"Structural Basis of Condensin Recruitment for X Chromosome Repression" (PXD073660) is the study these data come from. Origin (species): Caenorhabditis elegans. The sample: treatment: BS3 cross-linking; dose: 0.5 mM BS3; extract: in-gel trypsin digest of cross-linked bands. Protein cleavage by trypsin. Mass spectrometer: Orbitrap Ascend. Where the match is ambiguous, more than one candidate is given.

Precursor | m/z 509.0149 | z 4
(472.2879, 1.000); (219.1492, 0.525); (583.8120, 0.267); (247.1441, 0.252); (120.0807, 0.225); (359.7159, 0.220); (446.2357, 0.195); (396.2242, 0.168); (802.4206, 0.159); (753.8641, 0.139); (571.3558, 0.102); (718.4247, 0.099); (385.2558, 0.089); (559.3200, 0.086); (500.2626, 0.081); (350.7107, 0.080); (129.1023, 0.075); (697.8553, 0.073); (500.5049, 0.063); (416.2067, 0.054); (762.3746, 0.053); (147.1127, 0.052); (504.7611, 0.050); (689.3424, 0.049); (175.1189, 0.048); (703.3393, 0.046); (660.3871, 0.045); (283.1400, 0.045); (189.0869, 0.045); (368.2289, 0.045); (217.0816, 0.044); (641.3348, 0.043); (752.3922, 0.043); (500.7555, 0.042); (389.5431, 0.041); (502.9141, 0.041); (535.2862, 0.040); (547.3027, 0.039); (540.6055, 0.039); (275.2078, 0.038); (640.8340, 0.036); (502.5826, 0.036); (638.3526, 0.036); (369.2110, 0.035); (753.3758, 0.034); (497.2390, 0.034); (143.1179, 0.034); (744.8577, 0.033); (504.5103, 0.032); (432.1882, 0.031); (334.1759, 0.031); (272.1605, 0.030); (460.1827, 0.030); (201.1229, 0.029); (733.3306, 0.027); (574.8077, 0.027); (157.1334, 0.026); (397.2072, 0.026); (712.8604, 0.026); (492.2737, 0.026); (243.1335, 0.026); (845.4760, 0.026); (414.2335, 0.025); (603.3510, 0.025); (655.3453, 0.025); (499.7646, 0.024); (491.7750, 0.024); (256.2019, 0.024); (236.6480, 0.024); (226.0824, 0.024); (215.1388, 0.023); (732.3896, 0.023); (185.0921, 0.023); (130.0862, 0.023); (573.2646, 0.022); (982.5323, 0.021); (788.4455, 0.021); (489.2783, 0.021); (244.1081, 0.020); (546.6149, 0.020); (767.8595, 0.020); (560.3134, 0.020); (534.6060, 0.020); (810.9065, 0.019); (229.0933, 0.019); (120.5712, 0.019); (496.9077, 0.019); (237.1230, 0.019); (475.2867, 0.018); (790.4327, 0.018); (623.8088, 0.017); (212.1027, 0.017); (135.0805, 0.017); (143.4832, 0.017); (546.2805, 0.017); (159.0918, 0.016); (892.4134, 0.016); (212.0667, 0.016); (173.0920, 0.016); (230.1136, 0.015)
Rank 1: [-17.0265]-QTAIIENNPSHLEQAEKK - 0.99
Calculated mass: 2032.0225 Da
Precursor mass error: +3.9 ppm
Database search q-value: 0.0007
Source protein: Chromosome condensation protein dpy-27 (dpy-27, P48996)
Location: 935-952
Assignments:
y10²⁺ 583.8120
y13-NH3²⁺ 753.8641
y1-H2O 129.1023
y12²⁺ 697.8553
y13²⁺ 762.3746
y1 147.1127
precursor-NH3⁴⁺ 504.7611
y12-NH3²⁺ 689.3424
y17³⁺ 641.3348
y10³⁺ 389.5431
y9²⁺ 535.2862
y2 275.2078
y11²⁺ 640.8340
a4 369.2110
b7 753.3758
precursor-H2O⁴⁺ 504.5103
y10-H2O²⁺ 574.8077
b4 397.2072
y8²⁺ isotope 492.2737
y7 845.4760
y7-H2O²⁺ 414.2335
y5 603.3510
y8²⁺ 491.7750
y6 732.3896
a2 185.0921
y1-NH3 130.0862
y8 982.5323
y14³⁺ isotope 546.6149
y4 475.2867
y14³⁺ 546.2805